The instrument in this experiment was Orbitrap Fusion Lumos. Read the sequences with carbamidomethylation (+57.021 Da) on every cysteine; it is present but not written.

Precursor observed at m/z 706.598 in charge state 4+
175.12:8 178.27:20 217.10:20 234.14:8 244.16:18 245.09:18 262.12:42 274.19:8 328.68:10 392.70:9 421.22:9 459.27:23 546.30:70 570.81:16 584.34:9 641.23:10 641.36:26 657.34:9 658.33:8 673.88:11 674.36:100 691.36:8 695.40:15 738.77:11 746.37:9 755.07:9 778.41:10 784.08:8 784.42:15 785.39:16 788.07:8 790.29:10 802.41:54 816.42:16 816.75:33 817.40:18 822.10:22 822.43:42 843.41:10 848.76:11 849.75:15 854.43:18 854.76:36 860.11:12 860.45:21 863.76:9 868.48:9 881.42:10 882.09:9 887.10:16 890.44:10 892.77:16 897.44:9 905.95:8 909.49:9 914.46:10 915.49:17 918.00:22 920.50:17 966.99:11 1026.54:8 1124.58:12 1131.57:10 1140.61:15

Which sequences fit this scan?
{"FNNSNNSIPRKPS(+79.97)FPQLQQSANVR": "90%"}

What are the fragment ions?
y6 = 674.36; y5 = 546.30; y7 = 802.41; b2 = 262.12; y22^3 = 854.76; y21^3 = 816.75; y4 = 459.27; y16-98^2 = 918.00; b2-17 = 245.09; y8 = 915.49; y7-17 = 785.39; y10^2 = 570.81; y23^3 = 892.77; y10 = 1140.61; y16^2 = 966.99; y6-18^2 = 328.68; y7-18^2 = 392.70; y1 = 175.12; y9-17 = 1026.54; y2 = 274.19; b16-98^2 = 905.95